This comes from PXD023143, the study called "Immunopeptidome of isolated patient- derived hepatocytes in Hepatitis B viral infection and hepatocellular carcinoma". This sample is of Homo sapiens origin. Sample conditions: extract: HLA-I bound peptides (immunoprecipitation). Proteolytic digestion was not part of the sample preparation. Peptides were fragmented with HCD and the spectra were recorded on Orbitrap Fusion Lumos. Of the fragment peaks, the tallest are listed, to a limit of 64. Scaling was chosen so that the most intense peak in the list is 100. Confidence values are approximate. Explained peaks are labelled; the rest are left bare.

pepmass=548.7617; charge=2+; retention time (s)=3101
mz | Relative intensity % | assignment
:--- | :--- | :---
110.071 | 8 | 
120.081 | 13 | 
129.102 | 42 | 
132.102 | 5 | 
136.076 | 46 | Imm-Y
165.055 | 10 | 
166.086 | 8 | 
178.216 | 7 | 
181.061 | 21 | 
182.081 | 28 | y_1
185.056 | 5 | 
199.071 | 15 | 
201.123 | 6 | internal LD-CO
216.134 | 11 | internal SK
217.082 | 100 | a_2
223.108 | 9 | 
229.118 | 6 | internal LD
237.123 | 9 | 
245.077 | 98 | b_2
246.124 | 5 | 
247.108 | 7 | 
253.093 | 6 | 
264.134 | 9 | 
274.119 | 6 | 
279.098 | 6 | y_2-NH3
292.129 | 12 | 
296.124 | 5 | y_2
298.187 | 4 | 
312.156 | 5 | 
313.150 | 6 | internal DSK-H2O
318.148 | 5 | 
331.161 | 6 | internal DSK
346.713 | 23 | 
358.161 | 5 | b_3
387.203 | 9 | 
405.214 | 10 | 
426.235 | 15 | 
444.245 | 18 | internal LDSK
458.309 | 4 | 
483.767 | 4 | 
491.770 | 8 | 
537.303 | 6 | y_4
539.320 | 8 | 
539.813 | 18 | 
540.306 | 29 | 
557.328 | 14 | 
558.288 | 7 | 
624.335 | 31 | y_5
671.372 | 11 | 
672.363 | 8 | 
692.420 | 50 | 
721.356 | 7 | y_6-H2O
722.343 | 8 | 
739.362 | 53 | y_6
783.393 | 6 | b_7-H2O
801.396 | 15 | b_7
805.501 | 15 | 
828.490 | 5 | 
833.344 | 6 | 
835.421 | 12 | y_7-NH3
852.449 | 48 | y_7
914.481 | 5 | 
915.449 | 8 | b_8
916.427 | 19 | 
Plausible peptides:
- DELDSKLNY - near certain
Chemical formula: C47H73N11O19
Intensity explained: 52%
Bonds covered: 6 of 8
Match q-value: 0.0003
From protein: Rho GDP-dissociation inhibitor 2 (ARHGDIB, P52566)
Residues: 16-24
Protein's organism: Homo sapiens
Order taken from the database: D1-E2, K6-L7